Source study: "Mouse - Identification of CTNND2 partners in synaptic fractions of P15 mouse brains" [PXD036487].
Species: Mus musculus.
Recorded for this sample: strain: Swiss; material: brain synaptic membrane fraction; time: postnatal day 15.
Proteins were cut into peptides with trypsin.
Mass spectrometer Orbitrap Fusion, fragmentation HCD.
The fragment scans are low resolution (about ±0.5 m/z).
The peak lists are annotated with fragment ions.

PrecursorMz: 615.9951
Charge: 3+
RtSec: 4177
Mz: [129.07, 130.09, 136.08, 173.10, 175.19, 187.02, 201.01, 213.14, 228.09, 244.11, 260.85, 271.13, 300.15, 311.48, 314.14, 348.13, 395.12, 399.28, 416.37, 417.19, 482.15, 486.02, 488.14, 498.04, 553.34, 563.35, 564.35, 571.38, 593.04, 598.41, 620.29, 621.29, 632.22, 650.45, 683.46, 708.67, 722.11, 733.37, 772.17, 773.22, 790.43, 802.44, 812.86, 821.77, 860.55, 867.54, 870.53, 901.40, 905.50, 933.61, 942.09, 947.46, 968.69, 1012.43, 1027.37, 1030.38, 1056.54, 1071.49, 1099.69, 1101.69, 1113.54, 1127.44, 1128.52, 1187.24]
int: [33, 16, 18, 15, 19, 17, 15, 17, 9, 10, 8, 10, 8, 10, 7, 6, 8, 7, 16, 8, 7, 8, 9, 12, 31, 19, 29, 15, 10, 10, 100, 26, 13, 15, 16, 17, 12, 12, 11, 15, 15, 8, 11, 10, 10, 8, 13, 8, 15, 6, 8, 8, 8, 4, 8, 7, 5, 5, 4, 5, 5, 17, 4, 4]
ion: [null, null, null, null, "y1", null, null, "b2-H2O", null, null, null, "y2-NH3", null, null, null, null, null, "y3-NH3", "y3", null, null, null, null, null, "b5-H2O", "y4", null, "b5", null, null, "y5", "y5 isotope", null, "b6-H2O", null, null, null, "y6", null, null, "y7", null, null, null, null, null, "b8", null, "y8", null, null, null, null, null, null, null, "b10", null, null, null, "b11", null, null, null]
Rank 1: ETVKIPDSADGLGFQIR (prob. 0.99)
Modified residues: none; Monoisotopic mass: 1844.9632 Da; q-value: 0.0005; Protein: Phosphatidylinositol 3,4,5-trisphosphate-dependent Rac exchanger 2 protein (Prex2, Q3LAC4); Neutral mass: 1844.963 Da; Order not fixed by the main ion series: E1-I5, P6-S8, Q15-I16